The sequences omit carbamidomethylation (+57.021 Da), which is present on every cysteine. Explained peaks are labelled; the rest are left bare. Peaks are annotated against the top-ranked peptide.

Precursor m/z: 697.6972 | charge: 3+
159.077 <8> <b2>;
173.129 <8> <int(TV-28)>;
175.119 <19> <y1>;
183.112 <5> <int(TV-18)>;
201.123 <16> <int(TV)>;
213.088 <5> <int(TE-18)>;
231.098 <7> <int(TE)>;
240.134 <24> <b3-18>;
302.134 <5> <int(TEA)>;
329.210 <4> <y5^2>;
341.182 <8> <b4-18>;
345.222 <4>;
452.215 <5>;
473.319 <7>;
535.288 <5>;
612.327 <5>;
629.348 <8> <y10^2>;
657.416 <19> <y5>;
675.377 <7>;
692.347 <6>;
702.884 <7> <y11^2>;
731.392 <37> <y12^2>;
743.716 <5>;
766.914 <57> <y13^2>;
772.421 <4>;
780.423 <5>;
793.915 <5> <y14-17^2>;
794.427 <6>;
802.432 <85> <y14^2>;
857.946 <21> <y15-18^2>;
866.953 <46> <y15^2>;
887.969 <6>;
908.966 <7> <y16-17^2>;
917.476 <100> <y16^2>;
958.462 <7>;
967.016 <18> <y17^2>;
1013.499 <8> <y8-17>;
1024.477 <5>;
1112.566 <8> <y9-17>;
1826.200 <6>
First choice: GTVTEAAGFKVEEDVNRLR
Confidence: 99%
Other contenders: none close
Elemental formula: C89H147N27O31 | Monoisotopic mass: 2090.0756 Da | Precursor mass error: -2.8 ppm | Explained intensity: 86% | Cleavages seen: 10 of 18 | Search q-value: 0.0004 | Protein: Annexin (anxa4, A0A1S3L6C5) | Precursor neutral mass: 2090.070 Da | Order not shown by the fragments: G1-T2, K10-D14, V15-L18

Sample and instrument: Source species: Salmo salar. Skin mucus soluble protein (20 µg in PBS, pH 8 with ammonium bicarbonate) digested with trypsin overnight; nanoLC (Ultimate 3000) coupled to Q Exactive LC-MS/MS; MaxQuant label-free (MaxLFQ) quantification against salmon proteome. Proteins were proteolysed with trypsin. The instrument in this experiment was Q Exactive; ions were fragmented by HCD.